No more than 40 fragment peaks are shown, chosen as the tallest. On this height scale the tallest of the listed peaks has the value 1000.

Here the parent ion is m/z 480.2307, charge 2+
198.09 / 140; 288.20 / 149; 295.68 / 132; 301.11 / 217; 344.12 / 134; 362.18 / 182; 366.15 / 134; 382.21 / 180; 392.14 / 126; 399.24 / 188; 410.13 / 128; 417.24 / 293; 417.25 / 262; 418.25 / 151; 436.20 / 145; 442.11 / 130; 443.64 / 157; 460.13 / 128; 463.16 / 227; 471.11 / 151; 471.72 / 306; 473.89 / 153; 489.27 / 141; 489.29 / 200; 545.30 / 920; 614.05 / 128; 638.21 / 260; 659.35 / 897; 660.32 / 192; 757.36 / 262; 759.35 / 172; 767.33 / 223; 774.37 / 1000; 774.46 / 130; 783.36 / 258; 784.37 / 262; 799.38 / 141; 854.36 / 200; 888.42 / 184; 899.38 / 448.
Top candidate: ANDNGAEIR, firm, 99%
Chemical formula: C37H62N14O16
Calculated mass: 958.4468 Da
Cleavages seen: 6 of 8
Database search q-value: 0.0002
Protein: Exported protein (CCNA_01521, A0A0H3C6U0)
Protein positions: 194-202
Observed mass: 958.447 Da
Annotated peaks:
288.20 → y(2)
417.25 → y(3)
545.30 → y(5)
659.35 → y(6)
774.37 → y(7)
888.42 → y(8)
399.24 → y(3)-H2O
757.36 → y(7)-NH3
436.20 → y(8)-NH3++
767.33 → b(8)-H2O
471.72 → precursor-NH3++
344.12 → int. NDN

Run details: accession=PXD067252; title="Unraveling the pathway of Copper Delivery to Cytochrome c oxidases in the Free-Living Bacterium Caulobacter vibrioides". Material from Caulobacter vibrioides NA1000 was analysed. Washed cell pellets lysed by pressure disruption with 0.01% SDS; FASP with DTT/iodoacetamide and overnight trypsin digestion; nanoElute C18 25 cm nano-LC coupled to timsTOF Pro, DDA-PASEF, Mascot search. Sample conditions: strain: NA1000; material: whole cells. enzyme=trypsin. Instrument = timsTOF Pro.